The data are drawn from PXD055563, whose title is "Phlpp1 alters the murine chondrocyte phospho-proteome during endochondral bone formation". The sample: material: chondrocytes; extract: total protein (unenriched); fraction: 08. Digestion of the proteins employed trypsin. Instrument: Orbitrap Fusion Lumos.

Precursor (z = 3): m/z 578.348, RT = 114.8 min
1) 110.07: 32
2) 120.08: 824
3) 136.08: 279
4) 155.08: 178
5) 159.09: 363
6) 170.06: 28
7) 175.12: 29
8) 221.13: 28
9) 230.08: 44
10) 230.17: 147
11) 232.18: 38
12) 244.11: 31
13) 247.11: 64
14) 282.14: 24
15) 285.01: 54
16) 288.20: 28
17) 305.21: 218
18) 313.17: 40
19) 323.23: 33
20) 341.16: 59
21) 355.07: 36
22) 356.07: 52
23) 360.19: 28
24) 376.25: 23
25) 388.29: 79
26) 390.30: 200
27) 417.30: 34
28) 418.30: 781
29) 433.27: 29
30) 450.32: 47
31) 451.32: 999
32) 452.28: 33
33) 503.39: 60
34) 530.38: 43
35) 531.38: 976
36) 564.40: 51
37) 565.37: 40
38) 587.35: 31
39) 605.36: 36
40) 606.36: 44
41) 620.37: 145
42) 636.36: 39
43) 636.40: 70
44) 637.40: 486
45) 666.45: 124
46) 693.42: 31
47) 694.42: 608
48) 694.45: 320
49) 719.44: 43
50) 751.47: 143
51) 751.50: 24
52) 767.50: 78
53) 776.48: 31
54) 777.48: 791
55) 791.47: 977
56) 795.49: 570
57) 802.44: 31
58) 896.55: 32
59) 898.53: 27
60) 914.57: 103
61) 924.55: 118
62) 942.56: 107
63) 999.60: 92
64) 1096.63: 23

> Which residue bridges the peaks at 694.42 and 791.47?
The gap equals 97.05 and corresponds to proline (P), which has a residue mass of 97.05.

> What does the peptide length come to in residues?
9 residues in total.

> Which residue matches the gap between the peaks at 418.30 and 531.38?
Observed difference: 113.08. Matching residue: leucine or isoleucine (L/I). Residue mass: 113.08.

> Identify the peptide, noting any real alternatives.
[+304.2071]-LLYTFPGWK[+304.2071] (very high, 99%)

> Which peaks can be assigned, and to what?
F immonium 120.08
Y immonium 136.08
int. PG 155.08
W immonium 159.09
int. GW 244.11
intact tag 305.21
int. PGW 341.16
a1 390.30
b1 418.30
y1 451.32
a2 503.39
b2 531.38
y2-NH3 620.37
y2 637.40
a3 666.45
y3 694.42
b3 694.45
a4 767.50
b4-H2O 777.48
y4 791.47
b4 795.49
a5 914.57
b5-H2O 924.55
b5 942.56
b7 1096.63

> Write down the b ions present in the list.
b1, b2, b3, b4, b5 and b7.

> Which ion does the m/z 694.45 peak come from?
That peak, m/z 694.45, is b3: the first 3 residues (LLY), charge 1+.